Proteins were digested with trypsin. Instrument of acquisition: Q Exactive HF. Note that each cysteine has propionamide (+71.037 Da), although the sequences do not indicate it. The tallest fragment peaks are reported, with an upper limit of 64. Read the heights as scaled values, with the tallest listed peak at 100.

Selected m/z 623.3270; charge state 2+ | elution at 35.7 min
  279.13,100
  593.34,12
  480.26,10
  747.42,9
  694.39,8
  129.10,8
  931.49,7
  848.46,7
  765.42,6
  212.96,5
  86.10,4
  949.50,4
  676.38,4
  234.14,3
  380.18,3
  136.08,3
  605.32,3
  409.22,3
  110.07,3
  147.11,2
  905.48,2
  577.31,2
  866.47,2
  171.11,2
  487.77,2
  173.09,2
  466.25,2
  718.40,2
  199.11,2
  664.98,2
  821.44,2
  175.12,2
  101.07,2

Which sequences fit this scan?
#1 AVTHALTATTPY - 99%

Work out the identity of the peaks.
86.10 -> Imm-L/I; 110.07 -> Imm-H; 136.08 -> Imm-Y; 171.11 -> b_2; 173.09 -> int(TA); 199.11 -> int(TP); 279.13 -> y_2; 380.18 -> y_3; 409.22 -> b_4; 480.26 -> b_5; 593.34 -> b_6; 676.38 -> b_7-H2O; 694.39 -> b_7; 747.42 -> b_8-H2O; 765.42 -> b_8; 848.46 -> b_9-H2O; 866.47 -> b_9; 949.50 -> b_10-H2O

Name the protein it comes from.
D-beta-hydroxybutyrate dehydrogenase, mitochondrial (BDH1, Q02337), residues 302 to 313.

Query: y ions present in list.
y2 and y3.